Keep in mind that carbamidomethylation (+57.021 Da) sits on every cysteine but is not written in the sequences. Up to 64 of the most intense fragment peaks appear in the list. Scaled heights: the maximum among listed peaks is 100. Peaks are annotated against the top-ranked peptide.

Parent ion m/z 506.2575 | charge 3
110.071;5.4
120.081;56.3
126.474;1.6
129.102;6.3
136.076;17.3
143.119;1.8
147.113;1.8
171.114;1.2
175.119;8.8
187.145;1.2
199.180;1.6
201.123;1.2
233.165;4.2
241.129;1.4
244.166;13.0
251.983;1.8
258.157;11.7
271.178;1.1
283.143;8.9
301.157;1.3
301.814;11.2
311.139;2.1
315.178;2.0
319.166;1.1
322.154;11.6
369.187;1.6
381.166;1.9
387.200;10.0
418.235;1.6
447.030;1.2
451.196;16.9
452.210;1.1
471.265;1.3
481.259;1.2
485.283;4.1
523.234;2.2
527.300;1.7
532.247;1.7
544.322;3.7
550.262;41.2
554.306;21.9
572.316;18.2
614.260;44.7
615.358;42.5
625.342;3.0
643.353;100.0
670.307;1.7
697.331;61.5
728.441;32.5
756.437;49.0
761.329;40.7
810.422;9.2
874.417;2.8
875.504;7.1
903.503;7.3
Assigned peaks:
Imm-F: 120.081
Imm-Y: 136.076
GL-CO internal: 143.119
GL internal: 171.114
y1+: 175.119
b2-NH3+: 241.129
b2+: 258.157
FY-CO internal: 283.143
FY internal: 311.139
b3+: 315.178
y2+: 322.154
y5++: 381.166
y3-CH4SO+: 387.200
y3+: 451.196
b5+: 485.283
a6+: 544.322
y4-CH4SO+: 550.262
b6-H2O+: 554.306
b6+: 572.316
y4+: 614.260
a7+: 615.358
b7-H2O+: 625.342
b7+: 643.353
y5-CH4SO+: 697.331
a8+: 728.441
b8+: 756.437
y5+: 761.329
y6+: 874.417
a9+: 875.504
b9+: 903.503
Best candidate: RTGLGSALFYEM[+15.9949]R
Confidence in the match: confident, 99%
PTMs: oxidation on M12
Elemental formula: C66H105N19O20S
Calculated mass: 1515.7504 Da
Bond coverage: 10 of 12
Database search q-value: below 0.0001
Precursor neutral mass: 1515.751 Da
Order taken from the database: R1-T2, L4-G5

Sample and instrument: The origin of the sample is Sordaria macrospora. Sample conditions: strain: R19027 (wild type); genotype: wild type; genome: PRJNA391581; material: mycelium; time: 7 days; medium: BMM liquid medium; method: trypsin digestion, pH 8. The peptides result from digestion with trypsin.